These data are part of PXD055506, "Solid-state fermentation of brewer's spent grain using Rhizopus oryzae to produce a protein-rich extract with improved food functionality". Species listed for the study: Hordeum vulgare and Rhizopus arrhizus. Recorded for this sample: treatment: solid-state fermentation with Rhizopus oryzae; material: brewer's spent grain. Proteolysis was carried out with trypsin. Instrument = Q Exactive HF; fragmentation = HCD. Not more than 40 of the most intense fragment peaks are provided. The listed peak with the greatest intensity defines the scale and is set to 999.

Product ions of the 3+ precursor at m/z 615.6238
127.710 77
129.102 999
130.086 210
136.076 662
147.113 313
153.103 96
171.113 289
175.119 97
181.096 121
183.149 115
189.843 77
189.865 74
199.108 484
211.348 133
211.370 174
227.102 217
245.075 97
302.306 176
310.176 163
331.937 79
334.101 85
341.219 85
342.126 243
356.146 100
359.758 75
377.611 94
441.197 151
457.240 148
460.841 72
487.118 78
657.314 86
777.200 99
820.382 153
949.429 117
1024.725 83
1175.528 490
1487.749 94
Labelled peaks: 129.102 y1-H2O, 130.086 y1-NH3, 136.076 Y immonium, 147.113 y1, 171.113 a2, 181.096 b2-H2O, 199.108 b2, 227.102 internal-PE, 245.075 internal-ED, 310.176 y2, 342.126 internal-PED, 356.146 internal-PEE, 441.197 internal-PEDV, 457.240 y3, 657.314 y5, 820.382 y6, 949.429 y7, 1175.528 y9
Rank 1: TPEDVKPEEYAEFYK (0.99)
Modified residues: none | Elemental formula: C85H121N17O29 | Precursor error: -1.1 ppm | Intensity explained: 73% | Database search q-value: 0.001